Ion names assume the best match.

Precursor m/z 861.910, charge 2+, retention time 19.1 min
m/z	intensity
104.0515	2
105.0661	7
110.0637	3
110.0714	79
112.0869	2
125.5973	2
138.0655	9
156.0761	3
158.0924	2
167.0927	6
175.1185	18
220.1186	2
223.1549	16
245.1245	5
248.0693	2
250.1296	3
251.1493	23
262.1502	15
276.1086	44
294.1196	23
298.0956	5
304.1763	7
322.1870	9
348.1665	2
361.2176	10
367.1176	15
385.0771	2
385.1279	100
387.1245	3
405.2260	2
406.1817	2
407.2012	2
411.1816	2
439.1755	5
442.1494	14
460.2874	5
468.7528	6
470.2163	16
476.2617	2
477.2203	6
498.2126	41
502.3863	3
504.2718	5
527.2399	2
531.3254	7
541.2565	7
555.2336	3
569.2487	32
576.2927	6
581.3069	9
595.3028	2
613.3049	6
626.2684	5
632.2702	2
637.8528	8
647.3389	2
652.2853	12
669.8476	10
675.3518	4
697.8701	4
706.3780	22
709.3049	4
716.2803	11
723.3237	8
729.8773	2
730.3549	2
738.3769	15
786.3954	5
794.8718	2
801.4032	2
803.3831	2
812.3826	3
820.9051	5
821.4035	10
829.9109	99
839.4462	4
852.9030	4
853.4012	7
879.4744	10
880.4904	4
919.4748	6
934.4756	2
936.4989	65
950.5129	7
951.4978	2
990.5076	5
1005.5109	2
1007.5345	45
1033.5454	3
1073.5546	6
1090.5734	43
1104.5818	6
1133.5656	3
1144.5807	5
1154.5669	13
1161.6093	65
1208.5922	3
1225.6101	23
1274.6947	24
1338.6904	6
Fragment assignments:
- immonium M, 104.0515
- immonium H, 110.0714
- immonium R-NH3, 112.0869
- y1-NH3+, 158.0924
- y1+, 175.1185
- int HL-CO, 223.1549
- y2-NH3+, 245.1245
- b2+, 248.0693
- int HL, 251.1493
- y2+, 262.1502
- int C[Carbamidomethyl]H, 298.0956
- int HLA, 322.1870
- y3+, 361.2176
- b3-H2O+, 367.1176
- b3+, 385.1279
- int PNH[Carbamidomethyl], 406.1817
- int C[Carbamidomethyl]HL, 411.1816
- y4+, 460.2874
- y8++, 468.7528
- a4+, 470.2163
- int APNH[Carbamidomethyl], 477.2203
- b4+, 498.2126
- y9++, 504.2718
- y5+, 531.3254
- a5+, 541.2565
- b5+, 569.2487
- y11-CH4SO++, 581.3069
- y11++, 613.3049
- b11++, 632.2702
- y12-CH4SO++, 637.8528
- b6-CH4SO+, 652.2853
- y12++, 669.8476
- int PNH[Carbamidomethyl]AVV, 675.3518
- y13-CH4SO++, 706.3780
- b6+, 716.2803
- b7-CH4SO+, 723.3237
- y13++, 738.3769
- precursor-CH4SO++, 829.9109
- y7+, 839.4462
- precursor-H2O++, 852.9030
- precursor-NH3++, 853.4012
- y8-NH3+, 919.4748
- y8+, 936.4989
- y9-NH3+, 990.5076
- y9+, 1007.5345
- y10-CH4SO+, 1090.5734
- y10+, 1154.5669
- y11-CH4SO+, 1161.6093
- y11+, 1225.6101
- y12-CH4SO+, 1274.6947
- y12+, 1338.6904
Best match: SC[Carbamidomethyl]HLAM[Oxidation]APNH[Carbamidomethyl]AVVSR (0.75); none of these (0.25)
Neutral mass: 1721.805 Da

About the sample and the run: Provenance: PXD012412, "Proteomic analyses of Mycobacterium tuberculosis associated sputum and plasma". The study's record names Mycobacterium tuberculosis and Homo sapiens. Sample details: extract: FASP tryptic digest. Enzymatic digestion was performed using trypsin. Spectra were acquired by HCD fragmentation; the instrument was Q Exactive.